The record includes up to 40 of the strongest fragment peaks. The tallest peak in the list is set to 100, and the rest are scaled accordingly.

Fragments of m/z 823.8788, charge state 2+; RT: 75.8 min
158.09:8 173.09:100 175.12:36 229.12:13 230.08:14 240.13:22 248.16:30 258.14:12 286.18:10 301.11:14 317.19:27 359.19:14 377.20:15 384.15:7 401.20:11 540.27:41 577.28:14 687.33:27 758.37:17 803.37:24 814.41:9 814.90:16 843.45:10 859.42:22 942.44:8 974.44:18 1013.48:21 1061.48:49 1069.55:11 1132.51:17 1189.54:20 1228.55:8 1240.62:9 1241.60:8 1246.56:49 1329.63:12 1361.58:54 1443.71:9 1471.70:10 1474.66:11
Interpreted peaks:
248.16 → y2 +TK
377.20 → y3 +E
540.27 → y4 +Y
687.33 → y5 +F
758.37 → y6 +A
859.42 → y7 +T
974.44 → y8 +D
1061.48 → y9 +S
1132.51 → y10 +A
1189.54 → y11 +G
1246.56 → y12 +G
1361.58 → y13 +D
1474.66 → y14 +L
173.09 → b2 +TA
286.18 → b3 +L
401.20 → b4 +D
359.19 → y3-H2O
1228.55 → y12-H2O
230.08 → int(DGG)
301.11 → int(DGGA)
Candidate peptides: {"TALDGGASDTAFYETK": 0.99}
Mods: none; Molecular formula: C71H107N17O28; Calculated monoisotopic mass: 1645.7471 Da; Mass error: -2.5 ppm; Cleavages seen: 13 of 15; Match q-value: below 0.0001; Taxon: Ruegeria pomeroyi; Neutral mass: 1645.743 Da; Order not fixed by the main ion series: T1-A2, T15-K16
Probable co-eluting peptide: ASVMNIARPEMEAAR (2+), giving y1 175.12, b3 258.14, y3 317.19, y5 577.28, y7 803.37, b8 843.45, b10 1069.55, b12 1329.63, b14 1471.70

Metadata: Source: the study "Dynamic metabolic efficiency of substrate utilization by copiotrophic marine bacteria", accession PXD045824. Organisms in this study: Alteromonas macleodii and Ruegeria pomeroyi DSS-3. Digestion enzyme: trypsin. For these measurements the instrument was Orbitrap Fusion.